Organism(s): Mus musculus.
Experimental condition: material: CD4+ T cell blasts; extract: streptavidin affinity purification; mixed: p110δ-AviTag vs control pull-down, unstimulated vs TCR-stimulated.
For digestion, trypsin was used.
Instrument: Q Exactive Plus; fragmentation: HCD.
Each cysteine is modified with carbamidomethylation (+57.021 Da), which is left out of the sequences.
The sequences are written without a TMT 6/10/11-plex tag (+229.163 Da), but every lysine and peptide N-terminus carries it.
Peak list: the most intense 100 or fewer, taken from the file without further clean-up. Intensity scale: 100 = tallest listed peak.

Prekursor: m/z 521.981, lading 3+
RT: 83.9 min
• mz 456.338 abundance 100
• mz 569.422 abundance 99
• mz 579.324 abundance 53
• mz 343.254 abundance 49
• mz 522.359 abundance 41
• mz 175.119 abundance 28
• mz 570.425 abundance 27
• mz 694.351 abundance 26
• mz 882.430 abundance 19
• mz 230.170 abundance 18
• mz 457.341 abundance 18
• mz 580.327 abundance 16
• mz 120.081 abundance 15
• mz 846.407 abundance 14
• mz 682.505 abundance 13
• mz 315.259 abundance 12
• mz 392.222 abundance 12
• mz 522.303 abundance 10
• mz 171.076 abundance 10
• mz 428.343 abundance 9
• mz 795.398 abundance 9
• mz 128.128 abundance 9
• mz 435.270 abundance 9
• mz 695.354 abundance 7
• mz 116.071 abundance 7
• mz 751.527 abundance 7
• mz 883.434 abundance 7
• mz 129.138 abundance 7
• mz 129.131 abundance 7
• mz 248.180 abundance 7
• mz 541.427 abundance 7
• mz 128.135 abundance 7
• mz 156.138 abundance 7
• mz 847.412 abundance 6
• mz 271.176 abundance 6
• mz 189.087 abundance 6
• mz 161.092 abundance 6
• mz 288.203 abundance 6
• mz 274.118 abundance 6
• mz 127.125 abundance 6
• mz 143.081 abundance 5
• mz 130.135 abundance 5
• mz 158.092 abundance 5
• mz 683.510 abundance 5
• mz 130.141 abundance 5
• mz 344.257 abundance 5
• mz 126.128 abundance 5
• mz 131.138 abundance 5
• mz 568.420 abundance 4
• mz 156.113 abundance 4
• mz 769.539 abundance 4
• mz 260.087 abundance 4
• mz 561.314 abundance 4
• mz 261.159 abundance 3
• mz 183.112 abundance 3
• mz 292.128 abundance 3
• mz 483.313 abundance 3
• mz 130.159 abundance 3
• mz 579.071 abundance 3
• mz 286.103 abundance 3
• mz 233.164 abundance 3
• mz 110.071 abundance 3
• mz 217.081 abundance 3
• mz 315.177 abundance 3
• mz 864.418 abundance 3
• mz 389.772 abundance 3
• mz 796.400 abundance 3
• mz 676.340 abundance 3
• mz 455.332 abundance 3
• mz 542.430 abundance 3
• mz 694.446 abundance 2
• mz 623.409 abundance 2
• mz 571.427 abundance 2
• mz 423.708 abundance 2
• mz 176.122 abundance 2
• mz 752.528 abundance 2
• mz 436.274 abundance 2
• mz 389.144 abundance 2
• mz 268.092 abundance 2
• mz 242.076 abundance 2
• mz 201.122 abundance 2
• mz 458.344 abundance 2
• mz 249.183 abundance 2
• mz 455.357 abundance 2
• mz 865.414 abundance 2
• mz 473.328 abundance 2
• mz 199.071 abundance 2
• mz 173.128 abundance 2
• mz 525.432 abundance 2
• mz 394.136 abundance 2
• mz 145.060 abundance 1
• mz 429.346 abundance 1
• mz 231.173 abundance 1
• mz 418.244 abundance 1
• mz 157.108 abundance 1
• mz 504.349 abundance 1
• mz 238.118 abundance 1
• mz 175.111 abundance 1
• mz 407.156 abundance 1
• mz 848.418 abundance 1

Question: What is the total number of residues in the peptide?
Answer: Its length is 12 residues.

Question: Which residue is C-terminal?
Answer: R (arginine).

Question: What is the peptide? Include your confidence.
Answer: LILISTN[Deamidated]GSFIR
Chance of being right: 99%

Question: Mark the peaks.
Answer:
* 120.08 = immonium F
* 126.13 = reporter
* 127.13 = reporter
* 128.13 = reporter
* 128.14 = reporter
* 129.13 = reporter
* 129.14 = reporter
* 130.14 = reporter
* 130.14 = reporter
* 131.14 = reporter
* 145.06 = internal GS
* 157.11 = y1-H2O
* 158.09 = y1-NH3
* 161.09 = internal ST-CO
* 171.08 = internal ST-H2O
* 173.13 = internal IS-CO
* 175.12 = y1
* 176.12 = y1 iso1
* 183.11 = internal IS-H2O
* 189.09 = internal ST
* 199.07 = internal TN[Deamidated]-H2O
* 201.12 = internal IS
* 217.08 = internal TN[Deamidated]
* 230.17 = tag ion
* 231.17 = tag ion iso1
* 233.16 = internal FI-CO
* 242.08 = internal N[Deamidated]GS-H2O
* 260.09 = internal N[Deamidated]GS
* 261.16 = internal FI
* 271.18 = y2-NH3
* 274.12 = internal GSF-H2O
* 288.20 = y2
* 292.13 = internal GSF
* 315.26 = a1
* 343.25 = b1
* 344.26 = b1 iso1
* 407.16 = internal N[Deamidated]GSF
* 418.24 = y3-NH3
* 428.34 = a2
* 429.35 = a2 iso1
* 435.27 = y3
* 436.27 = y3 iso1
* 456.34 = b2
* 457.34 = b2 iso1
* 458.34 = b2 iso2
* 541.43 = a3
* 542.43 = a3 iso1
* 561.31 = y5-H2O
* 569.42 = b3
* 570.43 = b3 iso1
* 571.43 = b3 iso2
* 579.32 = y5
* 580.33 = y5 iso1
* 676.34 = y6-H2O
* 682.51 = b4
* 683.51 = b4 iso1
* 694.35 = y6
* 695.35 = y6 iso1
* 751.53 = b5-H2O
* 752.53 = b5-H2O iso1
* 769.54 = b5
* 795.40 = y7
* 796.40 = y7 iso1
* 864.42 = y8-H2O
* 865.41 = y8-H2O iso1
* 882.43 = y8
* 883.43 = y8 iso1

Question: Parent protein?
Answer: WD repeat-containing protein 82 (Wdr82, Q8BFQ4), residues 208 to 219.

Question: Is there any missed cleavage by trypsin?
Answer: No.